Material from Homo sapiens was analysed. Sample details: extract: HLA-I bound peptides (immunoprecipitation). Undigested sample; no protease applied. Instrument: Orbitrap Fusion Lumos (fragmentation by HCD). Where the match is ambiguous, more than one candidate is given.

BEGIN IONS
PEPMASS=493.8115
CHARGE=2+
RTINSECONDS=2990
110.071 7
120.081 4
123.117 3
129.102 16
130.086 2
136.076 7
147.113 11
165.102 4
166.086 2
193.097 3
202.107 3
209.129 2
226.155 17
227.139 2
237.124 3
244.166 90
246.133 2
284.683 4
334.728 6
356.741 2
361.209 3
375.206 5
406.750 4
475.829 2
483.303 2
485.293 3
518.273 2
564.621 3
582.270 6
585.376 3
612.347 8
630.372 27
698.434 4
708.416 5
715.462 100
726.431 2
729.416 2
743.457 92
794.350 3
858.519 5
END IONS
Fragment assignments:
147.113,y1 +K
244.166,y2 +P
630.372,b6
743.457,b7 +I
129.102,y1-H2O
130.086,y1-NH3
226.155,y2-H2O
227.139,y2-NH3
726.431,b7-NH3
715.462,a7
485.293,precursor-NH3(2+)
120.081,immonium F
Interpretation: RLFVGGIPK (90%)
Modifications: none
Mass error: +1.2 ppm
Matched intensity: 78%
Protein: APOBEC1 complementation factor (A1CF, Q9NQ94)
Protein positions: 137-145
Protein's organism: Homo sapiens
Order not fixed by the main ion series: R1-G6